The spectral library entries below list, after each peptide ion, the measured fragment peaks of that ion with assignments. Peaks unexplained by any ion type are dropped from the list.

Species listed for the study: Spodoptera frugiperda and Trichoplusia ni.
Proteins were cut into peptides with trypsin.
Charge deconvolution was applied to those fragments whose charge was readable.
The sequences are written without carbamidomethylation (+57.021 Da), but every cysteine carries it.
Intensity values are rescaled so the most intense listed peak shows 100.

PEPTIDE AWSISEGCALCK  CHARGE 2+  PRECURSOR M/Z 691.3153
130.086	1	y1-NH3
147.113	4	y1
159.092	6	imm. W
173.129	8	internal SI-CO
201.123	3	internal SI
217.082	1	internal SE
230.129	29	a2
258.124	41	b2
274.123	3	internal LC
288.157	2	internal SIS
289.097	3	internal GCA
289.133	2	y2-H2O
290.117	1	y2-NH3
307.144	24	y2
327.146	25	b3-H2O
345.156	21	b3
402.184	2	internal GCAL
420.228	12	y3
434.136	2	internal SEGC
440.229	4	b4-H2O
491.265	9	y4
651.299	5	y5
708.318	33	y6
819.350	3	y7-H2O
837.362	20	y7
906.382	3	y8-H2O
924.393	100	y8
1037.478	29	y9
1106.499	12	y10-H2O
1124.508	96	y10
Confidence: 99%

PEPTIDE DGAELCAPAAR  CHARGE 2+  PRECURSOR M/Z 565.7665
133.043	2	imm. C(cam)
145.060	3	a2
173.056	29	b2
175.119	3	y1
201.088	8	internal AE
216.098	3	a3
244.093	24	b3
355.125	2	b4-H2O
373.136	17	b4
397.219	3	y4-NH3
414.247	31	y4
485.283	35	y5
486.218	3	b5
645.314	100	y6
758.400	63	y7
869.436	2	y8-H2O
887.440	24	y8
Confidence: 99%

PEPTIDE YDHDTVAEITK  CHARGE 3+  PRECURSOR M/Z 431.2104
129.103	26	y1-H2O
130.086	14	y1-NH3
136.076	55	imm. Y
147.113	35	y1
230.151	20	y2-H2O
248.161	90	y2
307.615	10	b5-H2O^2
314.171	11	internal AEI
354.144	6	internal HDT
361.246	41	y3
368.120	12	internal DHD
415.217	10	internal AEIT
416.157	19	b3
469.167	12	internal DHDT
472.278	19	y4-H2O
490.287	38	y4
531.183	38	b4
561.324	100	y5
614.225	30	b5-H2O
632.234	70	b5
703.306	21	a6
713.289	15	b6-H2O
731.300	13	b6
Confidence: 99%

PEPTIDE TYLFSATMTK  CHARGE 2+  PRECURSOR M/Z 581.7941
120.080	4	imm. F
129.102	7	y1-H2O
130.085	2	y1-NH3
136.075	12	imm. Y
147.113	3	y1
237.123	100	a2
248.160	4	y2
265.118	43	b2
378.201	3	b3
379.201	12	y3
480.250	8	y4
551.283	3	y5
638.317	31	y6
785.387	47	y7
880.466	4	y8-H2O
898.471	64	y8
Confidence: 99%